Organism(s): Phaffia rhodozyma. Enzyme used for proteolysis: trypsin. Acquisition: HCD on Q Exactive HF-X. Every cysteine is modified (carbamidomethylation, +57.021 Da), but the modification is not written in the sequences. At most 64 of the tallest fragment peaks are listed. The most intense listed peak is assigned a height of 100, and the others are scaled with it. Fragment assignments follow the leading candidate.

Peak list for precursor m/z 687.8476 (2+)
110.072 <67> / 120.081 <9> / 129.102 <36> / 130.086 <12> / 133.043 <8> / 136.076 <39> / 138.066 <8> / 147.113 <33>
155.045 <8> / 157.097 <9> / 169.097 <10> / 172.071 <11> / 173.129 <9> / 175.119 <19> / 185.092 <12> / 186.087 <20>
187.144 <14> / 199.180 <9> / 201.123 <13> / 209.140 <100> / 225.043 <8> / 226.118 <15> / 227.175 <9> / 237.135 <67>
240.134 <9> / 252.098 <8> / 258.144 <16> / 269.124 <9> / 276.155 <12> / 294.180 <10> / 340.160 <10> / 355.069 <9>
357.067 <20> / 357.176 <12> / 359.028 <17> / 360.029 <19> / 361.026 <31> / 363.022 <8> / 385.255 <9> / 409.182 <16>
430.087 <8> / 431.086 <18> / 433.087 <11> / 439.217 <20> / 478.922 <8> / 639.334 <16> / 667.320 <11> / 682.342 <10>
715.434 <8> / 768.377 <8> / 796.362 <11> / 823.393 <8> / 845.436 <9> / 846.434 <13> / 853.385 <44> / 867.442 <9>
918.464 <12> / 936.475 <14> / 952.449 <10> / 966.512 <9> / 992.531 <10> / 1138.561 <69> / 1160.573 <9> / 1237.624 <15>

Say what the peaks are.
Imm-H 110.072; y1-18 129.102; y1-17 130.086; Imm-Y 136.076; y1 147.113; internal-VG 157.097; internal-SL-28 173.129; internal-SL 201.123; a2 209.140; b2 237.135; y2-18 258.144; y2 276.155; b4 409.182; y3 439.217; y5 639.334; y6 768.377; b8 823.393; y7 867.442; b9-18 918.464; b9 936.475; y8 966.512; y10 1138.561; y11 1237.624

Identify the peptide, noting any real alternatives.
HVGDVVESLYEK
ID confidence: 99%
Other contenders: nothing close
Probable second peptide in the scan: GNPAGPQNATTTVGENMQFK, charge 3, m/z 687.99; its peaks: b2 172.071; b3 269.124; y2 294.180; b4 340.160; y5 667.320; y6 796.362; y7 853.385; y8 952.449